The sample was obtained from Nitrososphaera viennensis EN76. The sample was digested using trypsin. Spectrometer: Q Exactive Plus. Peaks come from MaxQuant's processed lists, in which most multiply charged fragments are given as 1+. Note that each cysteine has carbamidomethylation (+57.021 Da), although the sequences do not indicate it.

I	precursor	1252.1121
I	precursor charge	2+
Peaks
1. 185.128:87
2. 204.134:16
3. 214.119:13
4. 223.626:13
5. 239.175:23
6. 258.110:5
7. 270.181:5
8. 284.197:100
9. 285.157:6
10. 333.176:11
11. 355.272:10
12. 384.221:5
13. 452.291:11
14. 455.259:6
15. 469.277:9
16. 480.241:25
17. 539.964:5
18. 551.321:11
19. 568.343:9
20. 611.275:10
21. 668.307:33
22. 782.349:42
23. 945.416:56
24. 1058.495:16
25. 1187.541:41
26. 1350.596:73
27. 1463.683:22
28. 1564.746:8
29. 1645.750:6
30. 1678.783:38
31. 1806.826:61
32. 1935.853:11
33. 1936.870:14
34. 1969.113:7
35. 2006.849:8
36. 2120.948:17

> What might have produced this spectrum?
IAVVNAEGANTLYELYNGMFEGK
Assignment confidence: confident, 99%

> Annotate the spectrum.
204.134 = y2+ +GK; 333.176 = y3+ +E; 480.241 = y4+ +F; 611.275 = y5+ +M; 668.307 = y6+ +G; 782.349 = y7+ +N; 945.416 = y8+ +Y; 1058.495 = y9+ +L; 1187.541 = y10+ +E; 1350.596 = y11+ +Y; 1463.683 = y12+ +L; 1564.746 = y13+ +T; 1678.783 = y14+ +N; 1806.826 = y16+ +GA; 1935.853 = y17+ +E; 2120.948 = y19+ +NA; 185.128 = b2+ +IA; 284.197 = b3+ +V; 568.343 = b6+ +VNA; 551.321 = b6-NH3+; 214.119 = int VN; 258.110 = int AEG; 270.181 = int AVV; 285.157 = int VNA; 384.221 = int AVVN; 1936.870 = y17+ isotope

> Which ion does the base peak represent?
m/z 284.197 represents b3+, namely the first 3 residues (IAV), charge 1+.

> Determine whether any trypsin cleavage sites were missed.
Missed cleavages: none.

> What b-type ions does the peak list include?
b2, b3 and b6.